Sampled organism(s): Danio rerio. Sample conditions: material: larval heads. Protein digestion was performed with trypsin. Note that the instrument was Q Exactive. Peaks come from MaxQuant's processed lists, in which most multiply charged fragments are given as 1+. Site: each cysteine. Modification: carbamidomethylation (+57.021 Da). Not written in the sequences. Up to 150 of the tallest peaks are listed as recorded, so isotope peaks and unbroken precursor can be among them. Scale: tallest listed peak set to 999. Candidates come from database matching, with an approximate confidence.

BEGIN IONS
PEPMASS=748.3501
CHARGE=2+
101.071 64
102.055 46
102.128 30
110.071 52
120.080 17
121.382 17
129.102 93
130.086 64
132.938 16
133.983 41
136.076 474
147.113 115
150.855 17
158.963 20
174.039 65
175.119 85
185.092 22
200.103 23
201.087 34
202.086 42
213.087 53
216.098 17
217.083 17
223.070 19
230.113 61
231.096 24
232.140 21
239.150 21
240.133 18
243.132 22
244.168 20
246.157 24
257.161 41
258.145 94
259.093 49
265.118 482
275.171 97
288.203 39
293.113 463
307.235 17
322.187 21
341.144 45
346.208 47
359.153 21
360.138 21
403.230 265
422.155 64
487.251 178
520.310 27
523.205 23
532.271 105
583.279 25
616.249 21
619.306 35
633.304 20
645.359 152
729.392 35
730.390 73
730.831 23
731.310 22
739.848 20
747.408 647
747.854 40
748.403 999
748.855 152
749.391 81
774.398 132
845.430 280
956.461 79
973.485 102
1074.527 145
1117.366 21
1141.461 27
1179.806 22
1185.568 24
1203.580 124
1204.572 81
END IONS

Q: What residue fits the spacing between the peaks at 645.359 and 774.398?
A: The spacing of 129.039 matches glutamate (E), whose residue mass is 129.043.

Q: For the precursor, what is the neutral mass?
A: Subtract 1.00728 from the m/z and multiply the result by 2: 1494.686 Da.

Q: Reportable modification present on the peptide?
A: Modifications to report: none.

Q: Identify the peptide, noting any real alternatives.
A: YEETQAELEGAQK 0.99

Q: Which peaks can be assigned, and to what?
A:
y1: 147.113
y2: 275.171
y3: 346.208
y4: 403.230
y5: 532.271
y6: 645.359
y7: 774.398
y8: 845.430
y9: 973.485
y9^2+: 487.251
y10: 1074.527
y11: 1203.580
b2: 293.113
b3: 422.155
b4: 523.205
y1-H2O: 129.102
y1-NH3: 130.086
y2-H2O: 257.161
y2-NH3: 258.145
y9-NH3: 956.461
y11-H2O: 1185.568
a2: 265.118
QA internal: 200.103
AE internal: 201.087
ET-H2O internal: 213.087
TQ internal: 230.113
ET internal: 231.096
EL internal: 243.132
EE internal: 259.093
ETQ-H2O internal: 341.144
ETQ internal: 359.153
EET internal: 360.138
Imm-Q: 101.071
Imm-E: 102.055
Imm-Y: 136.076

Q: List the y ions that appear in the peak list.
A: y1, y2, y3, y4, y5, y6, y7, y8, y9, y10 and y11.

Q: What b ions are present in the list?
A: b2, b3 and b4.